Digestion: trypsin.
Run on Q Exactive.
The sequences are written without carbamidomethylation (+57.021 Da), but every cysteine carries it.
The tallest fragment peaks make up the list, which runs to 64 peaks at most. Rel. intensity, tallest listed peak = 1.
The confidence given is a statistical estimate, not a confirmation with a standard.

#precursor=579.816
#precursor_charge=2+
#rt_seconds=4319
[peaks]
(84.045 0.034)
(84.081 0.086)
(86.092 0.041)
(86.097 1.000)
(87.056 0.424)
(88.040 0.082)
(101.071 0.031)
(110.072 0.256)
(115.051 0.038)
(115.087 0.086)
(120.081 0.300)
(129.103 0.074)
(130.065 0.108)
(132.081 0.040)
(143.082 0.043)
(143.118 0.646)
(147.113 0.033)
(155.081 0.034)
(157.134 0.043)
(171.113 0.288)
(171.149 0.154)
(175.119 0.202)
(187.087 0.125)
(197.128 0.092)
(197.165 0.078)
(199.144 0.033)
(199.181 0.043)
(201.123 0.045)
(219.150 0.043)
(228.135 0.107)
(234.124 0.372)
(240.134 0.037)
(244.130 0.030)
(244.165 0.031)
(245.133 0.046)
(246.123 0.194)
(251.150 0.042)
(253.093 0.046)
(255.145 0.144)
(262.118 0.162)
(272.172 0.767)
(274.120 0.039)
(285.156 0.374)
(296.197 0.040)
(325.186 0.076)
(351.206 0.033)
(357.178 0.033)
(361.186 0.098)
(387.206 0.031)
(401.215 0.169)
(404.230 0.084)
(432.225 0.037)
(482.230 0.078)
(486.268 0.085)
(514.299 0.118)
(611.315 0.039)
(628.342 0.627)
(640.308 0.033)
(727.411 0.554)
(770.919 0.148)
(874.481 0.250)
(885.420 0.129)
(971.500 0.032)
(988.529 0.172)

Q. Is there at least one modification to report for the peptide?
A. No reportable modification.

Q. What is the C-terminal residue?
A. Arginine, written R.

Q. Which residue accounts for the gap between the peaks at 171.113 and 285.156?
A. The gap comes to 114.043. The residue that fits is asparagine (N), residue mass 114.043.

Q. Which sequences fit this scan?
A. GLNFVNIEPR
Estimated probability: 99%

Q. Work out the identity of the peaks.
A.
m/z 84.045: Imm-E-H2O
m/z 86.097: Imm-L/I
m/z 87.056: Imm-N
m/z 120.081: Imm-F
m/z 143.118: a2
m/z 171.113: b2
m/z 175.119: y1
m/z 228.135: int. LN
m/z 234.124: int. NF-CO
m/z 255.145: y2-NH3
m/z 262.118: int. NF
m/z 272.172: y2
m/z 285.156: b3
m/z 357.178: int. NIE
m/z 361.186: int. NFV
m/z 401.215: y3
m/z 404.230: a4
m/z 432.225: b4
m/z 514.299: y4
m/z 611.315: y5-NH3
m/z 628.342: y5
m/z 727.411: y6
m/z 874.481: y7
m/z 971.500: y8-NH3
m/z 988.529: y8

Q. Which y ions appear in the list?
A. y1, y2, y3, y4, y5, y6, y7 and y8.

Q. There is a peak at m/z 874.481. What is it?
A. Ion y7 is the peak at m/z 874.481: the last 7 residues (FVNIEPR), charge 1+.